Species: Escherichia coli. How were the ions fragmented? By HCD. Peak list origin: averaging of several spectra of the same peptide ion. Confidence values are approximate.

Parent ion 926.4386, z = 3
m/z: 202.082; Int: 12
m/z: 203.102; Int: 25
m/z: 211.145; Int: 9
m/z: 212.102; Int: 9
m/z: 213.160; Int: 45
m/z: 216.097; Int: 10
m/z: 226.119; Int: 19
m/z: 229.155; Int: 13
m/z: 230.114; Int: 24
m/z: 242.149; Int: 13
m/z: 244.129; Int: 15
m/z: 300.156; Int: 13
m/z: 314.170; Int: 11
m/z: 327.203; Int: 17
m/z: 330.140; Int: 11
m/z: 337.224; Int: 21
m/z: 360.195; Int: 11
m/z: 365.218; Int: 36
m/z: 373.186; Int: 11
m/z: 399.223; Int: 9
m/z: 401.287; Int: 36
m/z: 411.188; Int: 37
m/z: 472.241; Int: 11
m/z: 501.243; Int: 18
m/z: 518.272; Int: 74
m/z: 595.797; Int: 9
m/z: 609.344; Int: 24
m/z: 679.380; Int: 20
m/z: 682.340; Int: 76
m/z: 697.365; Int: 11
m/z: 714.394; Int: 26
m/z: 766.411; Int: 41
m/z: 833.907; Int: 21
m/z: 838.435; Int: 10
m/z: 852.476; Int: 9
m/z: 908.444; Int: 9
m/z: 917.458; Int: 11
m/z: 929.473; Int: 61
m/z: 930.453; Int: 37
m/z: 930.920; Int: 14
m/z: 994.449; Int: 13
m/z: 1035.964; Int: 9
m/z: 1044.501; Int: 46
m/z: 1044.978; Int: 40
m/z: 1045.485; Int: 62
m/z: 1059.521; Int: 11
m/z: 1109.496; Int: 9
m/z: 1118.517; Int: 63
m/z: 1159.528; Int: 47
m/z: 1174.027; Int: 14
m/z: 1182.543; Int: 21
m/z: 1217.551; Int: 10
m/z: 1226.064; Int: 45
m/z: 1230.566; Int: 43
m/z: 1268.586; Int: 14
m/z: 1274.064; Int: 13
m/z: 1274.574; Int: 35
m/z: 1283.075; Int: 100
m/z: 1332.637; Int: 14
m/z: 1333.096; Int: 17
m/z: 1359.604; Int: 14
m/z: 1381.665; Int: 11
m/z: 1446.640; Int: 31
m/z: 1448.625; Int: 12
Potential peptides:
1. LVNSQFTQRQESEADDYSYDLLR, 0.99
Mods: none
Chemical formula: C119H181N33O44
Explained intensity: 57%
Order taken from the database: L1-V2, Q8-E11, Y19-D20, L21-R23
What each peak is: 202.08 internal NS, 212.10 internal TQ-H2O, 213.16 b(2), 216.10 internal SQ, 230.11 internal TQ, 327.20 b(3), 330.14 internal NSQ, 401.29 y(3), 501.24 internal RQES, 679.38 y(5), 766.41 y(6), 929.47 y(7), 994.45 y(16)^2+, 1035.96 y(17)-H2O^2+, 1044.50 y(8), 1044.98 y(17)^2+, 1045.49 y(17)^2+ isotope, 1118.52 y(18)^2+, 1159.53 y(9), 1174.03 y(19)-NH3^2+, 1182.54 y(19)^2+, 1217.55 y(20)-NH3^2+, 1226.06 y(20)^2+, 1230.57 y(10), 1274.06 y(21)-H2O^2+, 1274.57 y(21)-NH3^2+, 1283.08 y(21)^2+, 1359.60 y(11), 1446.64 y(12)